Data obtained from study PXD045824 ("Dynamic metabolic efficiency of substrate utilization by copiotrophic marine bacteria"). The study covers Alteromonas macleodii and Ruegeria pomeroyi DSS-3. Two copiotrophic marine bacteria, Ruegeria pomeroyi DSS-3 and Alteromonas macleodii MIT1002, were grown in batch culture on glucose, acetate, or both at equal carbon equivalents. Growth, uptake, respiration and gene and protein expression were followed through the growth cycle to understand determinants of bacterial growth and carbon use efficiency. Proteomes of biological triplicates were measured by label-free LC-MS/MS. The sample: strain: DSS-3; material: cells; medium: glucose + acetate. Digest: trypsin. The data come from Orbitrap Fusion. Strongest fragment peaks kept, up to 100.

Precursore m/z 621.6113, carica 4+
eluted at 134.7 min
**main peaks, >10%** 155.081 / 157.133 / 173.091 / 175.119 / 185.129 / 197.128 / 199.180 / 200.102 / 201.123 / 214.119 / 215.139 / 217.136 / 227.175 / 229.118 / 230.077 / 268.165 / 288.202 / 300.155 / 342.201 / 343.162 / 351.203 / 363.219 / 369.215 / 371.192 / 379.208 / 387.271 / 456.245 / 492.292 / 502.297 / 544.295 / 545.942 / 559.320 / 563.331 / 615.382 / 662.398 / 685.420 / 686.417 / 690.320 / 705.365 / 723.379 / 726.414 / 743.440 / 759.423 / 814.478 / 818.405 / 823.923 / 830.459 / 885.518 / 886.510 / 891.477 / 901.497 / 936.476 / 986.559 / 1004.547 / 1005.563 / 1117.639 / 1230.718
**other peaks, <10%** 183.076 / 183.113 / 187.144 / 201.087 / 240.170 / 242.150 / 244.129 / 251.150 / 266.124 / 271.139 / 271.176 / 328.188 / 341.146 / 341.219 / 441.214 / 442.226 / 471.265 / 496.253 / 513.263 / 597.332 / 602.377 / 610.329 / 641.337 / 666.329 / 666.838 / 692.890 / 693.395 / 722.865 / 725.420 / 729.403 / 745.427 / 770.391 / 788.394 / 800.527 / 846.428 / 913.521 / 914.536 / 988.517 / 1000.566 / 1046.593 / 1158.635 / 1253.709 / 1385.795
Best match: LINDLVALGHALPGLTAAQLDVIR (prob. 99%)
Modifications: none; Monoisotopic mass: 2482.4271 Da; Explained intensity: 62%; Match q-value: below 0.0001; Protein match: Glucokinase, putative (SPO0864, Q5LV38); Organism: Ruegeria pomeroyi; Stretches of unproven order: L5-H10, P13-L15
Fragment annotation: a2 at 199.180, y5 at 615.382, y4 at 502.297, y6 at 743.440, y1 at 175.119, y7 at 814.478, y3 at 387.271, internal-IND at 343.162, b12 at 1230.718, b2 at 227.175, y8 at 885.518, internal-DL at 229.118, y6-NH3 at 726.414, internal-PG at 155.081, internal-LPG at 268.165, internal-TA at 173.091, internal-AQ at 200.102, y2 at 288.202, internal-DL-CO at 201.123, y6-H2O^2 at 363.219, b11 at 1117.639, internal-ND at 230.077, b4 at 456.245, internal-AL-CO at 157.133, b11^2 at 559.320, y9 at 986.559, internal-AL at 185.129, internal-LT at 215.139, internal-ALGH at 379.208, internal-LT-H2O at 197.128, internal-PGLT at 369.215, y2-NH3 at 271.176, internal-TAA at 244.129, internal-NDLV at 442.226, y12 at 1253.709, b3 at 341.219, y6-H2O at 725.420, internal-GHA at 266.124, internal-DLV at 328.188, internal-QL at 242.150, b10 at 1046.593, internal-AAQ at 271.139, internal-LT-CO at 187.144